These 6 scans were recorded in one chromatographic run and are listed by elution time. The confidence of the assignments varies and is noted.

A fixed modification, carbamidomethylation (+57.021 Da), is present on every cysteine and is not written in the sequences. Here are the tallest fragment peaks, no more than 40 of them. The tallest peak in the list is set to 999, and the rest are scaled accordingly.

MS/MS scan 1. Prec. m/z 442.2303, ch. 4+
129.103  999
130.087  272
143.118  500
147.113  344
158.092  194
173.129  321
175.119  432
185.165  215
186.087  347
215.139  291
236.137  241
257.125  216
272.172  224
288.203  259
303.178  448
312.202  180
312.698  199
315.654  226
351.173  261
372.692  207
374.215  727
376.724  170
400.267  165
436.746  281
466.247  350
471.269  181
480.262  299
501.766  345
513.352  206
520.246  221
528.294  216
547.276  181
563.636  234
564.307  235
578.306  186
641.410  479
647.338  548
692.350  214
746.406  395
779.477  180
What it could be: {"LGHGVNNAAGQVGKEADK picked at isotope +1": "90%"}
Bond coverage: 7 of 17; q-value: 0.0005
Interpreted peaks:
* 147.113 = y1 +K
* 647.338 = y6
* 746.406 = y7 +V
* 466.247 = y9++ +GQ
* 501.766 = y10++ +A
* 578.306 = b6
* 692.350 = b7 +N
* 129.103 = y1-H2O
* 130.087 = y1-NH3
* 143.118 = a2
* 257.125 = internal NAA

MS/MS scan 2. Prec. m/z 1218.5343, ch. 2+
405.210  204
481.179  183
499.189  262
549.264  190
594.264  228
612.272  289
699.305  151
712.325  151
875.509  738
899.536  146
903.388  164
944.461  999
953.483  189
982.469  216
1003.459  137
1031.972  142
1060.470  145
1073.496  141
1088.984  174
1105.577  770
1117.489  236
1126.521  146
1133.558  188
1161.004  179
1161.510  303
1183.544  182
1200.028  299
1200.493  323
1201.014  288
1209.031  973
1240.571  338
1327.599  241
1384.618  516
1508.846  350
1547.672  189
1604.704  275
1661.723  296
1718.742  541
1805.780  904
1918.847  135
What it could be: {"GGSGGGGSISGGGYGSGGGSGGRYGSGGGSK picked at isotope +1": "99%"}
Bond coverage: 21 of 30; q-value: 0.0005
Interpreted peaks:
* 405.210 = y5
* 549.264 = y7 +GS
* 712.325 = y8 +Y
* 982.469 = y11 +GGR
* 1126.521 = y13 +GS
* 1183.544 = y14 +G
* 1240.571 = y15 +G
* 1327.599 = y16 +S
* 1384.618 = y17 +G
* 1547.672 = y18 +Y
* 1604.704 = y19 +G
* 1661.723 = y20 +G
* 1718.742 = y21 +G
* 1805.780 = y22 +S
* 903.388 = y22++
* 1918.847 = y23 +I
* 1003.459 = y24++ +S
* 1031.972 = y25++ +G
* 1060.470 = y26++ +G
* 1088.984 = y27++ +G
* 1117.489 = y28++ +G
* 1161.004 = y29++ +S
* 499.189 = b8-H2O
* 612.272 = b9-H2O
* 699.305 = b10-H2O
* 1209.031 = prec-H2O++
* 1161.510 = y29++ M+1

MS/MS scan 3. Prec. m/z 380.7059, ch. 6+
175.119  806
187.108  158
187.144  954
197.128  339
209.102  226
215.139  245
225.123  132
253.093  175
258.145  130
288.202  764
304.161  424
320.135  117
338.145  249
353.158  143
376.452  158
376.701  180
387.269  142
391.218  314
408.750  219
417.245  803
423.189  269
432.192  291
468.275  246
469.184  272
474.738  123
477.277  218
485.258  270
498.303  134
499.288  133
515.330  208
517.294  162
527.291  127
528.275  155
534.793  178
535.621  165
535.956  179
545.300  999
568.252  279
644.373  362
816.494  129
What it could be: {"TKVMDVHDGKVVSTHEQVLR picked at isotope +1": "90%"}
Bond coverage: 9 of 19; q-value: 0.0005
Interpreted peaks:
* 175.119 = y1 +R
* 288.202 = y2 +L
* 387.269 = y3 +V
* 515.330 = y4 +Q
* 644.373 = y5 +E
* 391.218 = y6++ +H
* 485.258 = y8++ +ST
* 534.793 = y9++ +V
* 535.621 = y14+++
* 498.303 = y4-NH3
* 535.956 = y14+++ M+1

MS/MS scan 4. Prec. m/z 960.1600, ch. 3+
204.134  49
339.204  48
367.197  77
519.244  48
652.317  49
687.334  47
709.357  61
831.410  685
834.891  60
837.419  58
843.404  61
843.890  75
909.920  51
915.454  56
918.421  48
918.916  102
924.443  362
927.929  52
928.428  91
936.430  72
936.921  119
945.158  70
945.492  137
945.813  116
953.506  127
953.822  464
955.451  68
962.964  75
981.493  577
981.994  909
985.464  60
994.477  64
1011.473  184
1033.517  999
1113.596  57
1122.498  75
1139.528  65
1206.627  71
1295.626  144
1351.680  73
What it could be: {"HGNRGETGPSGPVGPAGAVGPRGPSGPQGIR picked at isotope +2": "60%", "none of these": "40%"}
Interpreted peaks:
* 1113.596 = y25++
* 1206.627 = y27++ +GE
* 652.317 = b14++
* 1033.517 = b23++
* 1351.680 = b30++
* 953.506 = prec-H2O+++
* 953.822 = prec-NH3+++

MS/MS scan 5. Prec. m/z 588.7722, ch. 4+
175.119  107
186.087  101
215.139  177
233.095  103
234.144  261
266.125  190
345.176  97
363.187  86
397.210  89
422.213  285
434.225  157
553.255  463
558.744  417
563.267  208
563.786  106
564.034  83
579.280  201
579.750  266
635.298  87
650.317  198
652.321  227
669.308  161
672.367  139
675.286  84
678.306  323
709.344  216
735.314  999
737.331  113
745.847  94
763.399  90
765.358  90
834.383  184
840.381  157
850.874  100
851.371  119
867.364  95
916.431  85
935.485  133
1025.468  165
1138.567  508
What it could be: {"HQGVMVGMGQKDSYVGDEAQ(deam)SK": "99%"}
Bond coverage: 13 of 21; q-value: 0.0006
Interpreted peaks:
* 234.144 = y2 +SK
* 363.187 = y3 +Q(deam)
* 434.225 = y4 +A
* 563.267 = y5 +E
* 735.314 = y7 +GD
* 834.383 = y8 +V
* 850.874 = y16++
* 266.125 = b2 +HQ
* 422.213 = b4 +GV
* 553.255 = b5 +M
* 652.321 = b6 +V
* 709.344 = b7 +G
* 840.381 = b8 +M
* 1025.468 = b10 +GQ
* 345.176 = y3-H2O
* 635.298 = b6-NH3
* 669.308 = b13-H2O++
* 186.087 = internal QG
* 851.371 = y16++ M+1

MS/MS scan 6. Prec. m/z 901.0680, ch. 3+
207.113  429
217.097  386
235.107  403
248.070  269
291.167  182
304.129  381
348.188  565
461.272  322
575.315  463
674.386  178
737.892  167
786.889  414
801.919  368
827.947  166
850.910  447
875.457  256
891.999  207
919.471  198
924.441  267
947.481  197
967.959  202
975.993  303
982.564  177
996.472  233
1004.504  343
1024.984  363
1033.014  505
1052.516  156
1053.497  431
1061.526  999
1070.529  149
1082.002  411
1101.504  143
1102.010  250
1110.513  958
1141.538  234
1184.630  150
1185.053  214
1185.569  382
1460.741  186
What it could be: {"FSSCGGGGGSFGAGGGFGS(ph)RSLVNLGGSK": "50%", "FSSCGGGGGSFGAGGGFGSRS(ph)LVNLGGSK": "45%"}
Interpreted peaks, taking the likeliest candidate:
* 291.167 = y3 +GSK
* 348.188 = y4 +G
* 461.272 = y5 +L
* 575.315 = y6 +N
* 674.386 = y7 +V
* 850.910 = y18++
* 924.441 = y19++ +F
* 967.959 = y20++ +S
* 996.472 = y21++ +G
* 1024.984 = y22++ +G
* 1053.497 = y23++ +G
* 1082.002 = y24++ +G
* 1110.513 = y25++ +G
* 235.107 = b2 +FS
* 737.892 = y16-H3PO4++
* 801.919 = y18-H3PO4++
* 875.457 = y19-H3PO4++
* 947.481 = y21-H3PO4++
* 975.993 = y22-H3PO4++
* 1004.504 = y23-H3PO4++
* 1033.014 = y24-H3PO4++
* 1061.526 = y25-H3PO4++
* 1101.504 = y25-H2O++
* 1102.010 = y25-NH3++
* 1141.538 = y26-H3PO4++
* 1185.053 = y27-H3PO4++
* 217.097 = b2-H2O
* 304.129 = b3-H2O
* 207.113 = a2
* 248.070 = internal SC

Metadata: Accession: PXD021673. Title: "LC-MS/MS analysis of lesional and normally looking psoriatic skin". Sample: Homo sapiens. Proteolysis: trypsin. Instrument: Q Exactive; fragmentation: HCD.